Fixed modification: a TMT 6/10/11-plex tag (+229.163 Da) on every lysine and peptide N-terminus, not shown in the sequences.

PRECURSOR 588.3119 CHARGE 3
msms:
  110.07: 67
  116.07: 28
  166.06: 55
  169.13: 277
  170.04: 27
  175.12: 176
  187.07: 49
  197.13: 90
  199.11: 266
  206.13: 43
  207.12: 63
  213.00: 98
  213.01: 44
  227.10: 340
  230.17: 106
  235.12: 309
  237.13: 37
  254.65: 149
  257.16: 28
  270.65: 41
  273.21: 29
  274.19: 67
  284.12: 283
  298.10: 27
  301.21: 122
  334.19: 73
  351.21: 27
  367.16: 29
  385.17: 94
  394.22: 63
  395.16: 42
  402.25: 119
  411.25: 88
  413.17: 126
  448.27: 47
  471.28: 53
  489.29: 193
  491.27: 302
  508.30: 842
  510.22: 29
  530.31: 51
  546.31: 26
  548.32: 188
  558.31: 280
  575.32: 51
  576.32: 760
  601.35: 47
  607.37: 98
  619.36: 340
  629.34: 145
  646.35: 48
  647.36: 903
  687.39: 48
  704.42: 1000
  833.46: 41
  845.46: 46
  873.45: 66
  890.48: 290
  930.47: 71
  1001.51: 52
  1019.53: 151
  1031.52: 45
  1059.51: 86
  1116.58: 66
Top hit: ATSSAPEGEPVPHVR (very strong, 99%)
Mods: only the fixed ones; Molecular formula: C73[13C]4H124N21[15N]O25; Theoretical neutral mass: 1761.9213 Da; Precursor mass error: -4.2 ppm; Explained intensity: 93%; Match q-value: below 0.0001; Organism: Equus caballus; Residues whose order the peaks leave open: none
Interpreted peaks: {"immonium H": 110.07, "int(PV-CO)": 169.13, "y1": 175.12, "int(EG)": 187.07, "int(PV)": 197.13, "int(PE-CO)": 199.11, "y3++": 206.13, "int(PH-CO)": 207.12, "int(PE)": 227.10, "whole tag": 230.17, "int(PH)": 235.12, "int(HV)": 237.13, "y4++": 254.65, "y2-NH3": 257.16, "a1": 273.21, "y2": 274.19, "int(PEG)": 284.12, "b1": 301.21, "int(VPH)": 334.19, "int(SAPE)": 385.17, "y3-NH3": 394.22, "b2": 402.25, "y3": 411.25, "int(PEGE)": 413.17, "b3-H2O": 471.28, "b3": 489.29, "y4-NH3": 491.27, "y4": 508.30, "int(PEGEP)": 510.22, "a4": 548.32, "b4-H2O": 558.31, "b4": 576.32, "y5": 607.37, "a5": 619.36, "b5-H2O": 629.34, "b5": 647.36, "y6-NH3": 687.39, "y6": 704.42, "y7": 833.46, "a7": 845.46, "b7": 873.45, "y8": 890.48, "b8": 930.47, "y9-H2O": 1001.51, "y9": 1019.53, "a9": 1031.52, "b9": 1059.51, "y10": 1116.58}

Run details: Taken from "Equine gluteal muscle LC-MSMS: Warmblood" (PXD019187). The sample was taken from Equus caballus. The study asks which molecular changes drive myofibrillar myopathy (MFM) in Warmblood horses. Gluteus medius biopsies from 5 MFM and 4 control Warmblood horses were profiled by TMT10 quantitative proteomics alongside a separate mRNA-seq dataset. Sample conditions: strain: Warmblood; material: gluteus medius muscle; mixed groups: myofibrillar myopathy and control horses in one TMT10 set; extract: RIPA buffer protein extract, tryptic peptides. The protein sample was treated with trypsin for digestion. The instrument in this experiment was Q Exactive HF.